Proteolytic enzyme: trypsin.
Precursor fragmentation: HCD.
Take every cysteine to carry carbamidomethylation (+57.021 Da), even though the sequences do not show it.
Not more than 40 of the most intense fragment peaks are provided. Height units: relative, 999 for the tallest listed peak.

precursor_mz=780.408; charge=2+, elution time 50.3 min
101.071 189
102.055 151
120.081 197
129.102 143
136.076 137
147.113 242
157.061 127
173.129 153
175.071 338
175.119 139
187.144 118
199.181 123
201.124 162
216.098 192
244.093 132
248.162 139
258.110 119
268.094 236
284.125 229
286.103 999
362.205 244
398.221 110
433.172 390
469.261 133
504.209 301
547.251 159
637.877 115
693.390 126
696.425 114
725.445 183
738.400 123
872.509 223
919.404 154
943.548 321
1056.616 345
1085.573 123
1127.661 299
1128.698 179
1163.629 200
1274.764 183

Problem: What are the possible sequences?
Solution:
1) [Acetyl]-DQFALAFHLISQK (prob. 0.90)

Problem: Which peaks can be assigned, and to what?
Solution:
101.071	imm Q
120.081	imm F
129.102	y(1)-H2O+
147.113	y(1)+
173.129	IS-CO internal
201.124	IS internal
216.098	SQ internal
258.110	a(2)+
268.094	b(2)-H2O+
286.103	b(2)+
362.205	y(3)+
398.221	FHL internal
433.172	b(3)+
504.209	b(4)+
637.877	y(11)++
693.390	y(12)-NH3++
872.509	y(7)+
943.548	y(8)+
1056.616	y(9)+
1127.661	y(10)+

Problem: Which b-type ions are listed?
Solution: b2, b3 and b4.

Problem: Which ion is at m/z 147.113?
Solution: Peak at m/z 147.113, assigned y(1)+: the last residue (K), charge 1+.

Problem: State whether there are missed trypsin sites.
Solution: No.